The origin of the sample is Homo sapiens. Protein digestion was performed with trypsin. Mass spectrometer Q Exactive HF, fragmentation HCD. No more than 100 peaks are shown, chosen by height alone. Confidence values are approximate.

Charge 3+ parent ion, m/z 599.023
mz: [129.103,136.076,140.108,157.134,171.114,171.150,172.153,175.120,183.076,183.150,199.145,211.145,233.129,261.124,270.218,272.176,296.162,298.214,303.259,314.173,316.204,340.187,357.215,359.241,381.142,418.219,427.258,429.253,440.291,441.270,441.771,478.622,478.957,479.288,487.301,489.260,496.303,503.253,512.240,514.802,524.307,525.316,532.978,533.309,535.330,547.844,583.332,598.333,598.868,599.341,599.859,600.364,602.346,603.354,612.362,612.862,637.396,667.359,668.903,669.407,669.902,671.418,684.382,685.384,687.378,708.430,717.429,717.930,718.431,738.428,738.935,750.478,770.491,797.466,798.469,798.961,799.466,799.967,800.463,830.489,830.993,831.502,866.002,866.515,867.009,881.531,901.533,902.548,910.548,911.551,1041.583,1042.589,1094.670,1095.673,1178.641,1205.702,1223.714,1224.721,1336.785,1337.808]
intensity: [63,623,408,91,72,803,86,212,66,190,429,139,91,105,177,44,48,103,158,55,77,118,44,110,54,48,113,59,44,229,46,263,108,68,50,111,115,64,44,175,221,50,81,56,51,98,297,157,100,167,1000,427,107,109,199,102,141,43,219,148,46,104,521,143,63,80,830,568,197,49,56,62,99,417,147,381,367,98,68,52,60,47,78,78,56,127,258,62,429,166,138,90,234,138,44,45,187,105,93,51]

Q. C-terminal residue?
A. Arginine, written R.

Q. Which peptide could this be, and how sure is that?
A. VVYPLEK[+56.0262]LLTSHK[+56.0262]R, probable

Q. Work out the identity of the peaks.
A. 717.429: y11^2, 171.150: a2, 136.076: Y immonium, 717.930: y11^2 iso1, 684.382: y5, 199.145: b2, 910.548: y7, 797.466: y6, 798.961: y12^2, 799.466: y12^2 iso1, 583.332: y4, 478.622: y11^3, 1094.670: y8, 524.307: internal PLEK[+56.0262], 668.903: y10^2, 175.120: y1, 612.362: y9^2, 718.431: y11^2 iso2, 183.150: internal PL-28, 1223.714: y9, 270.218: internal K[+56.0262]L-28, 911.551: y7 iso1, 669.407: y10^2 iso1, 798.469: y6 iso1, 685.384: y5 iso1, 637.396: internal PLEK[+56.0262]L, 211.145: internal PL, 1095.673: y8 iso1, 340.187: internal PLE, 496.303: y3, 427.258: internal LEK[+56.0262], 359.241: y2, 603.354: y9-18^2, 478.957: y11^3 iso1, 1224.721: y9 iso1, 261.124: internal YP, 298.214: internal K[+56.0262]L, 612.862: y9^2 iso1, 799.967: y12^2 iso2, 547.844: y8^2, 233.129: internal YP-28, 172.153: a2 iso1, 532.978: y12^3, 708.430: y11-18^2, 800.463: y12^2 iso3, 479.288: y11^3 iso2, 503.253: internal YPLE, 750.478: internal PLEK[+56.0262]LL, 533.309: y12^3 iso1, 314.173: internal EK[+56.0262], 525.316: internal PLEK[+56.0262] iso1, 296.162: internal EK[+56.0262]-18, 669.902: y10^2 iso2, 1205.702: y9-18, 667.359: y5-17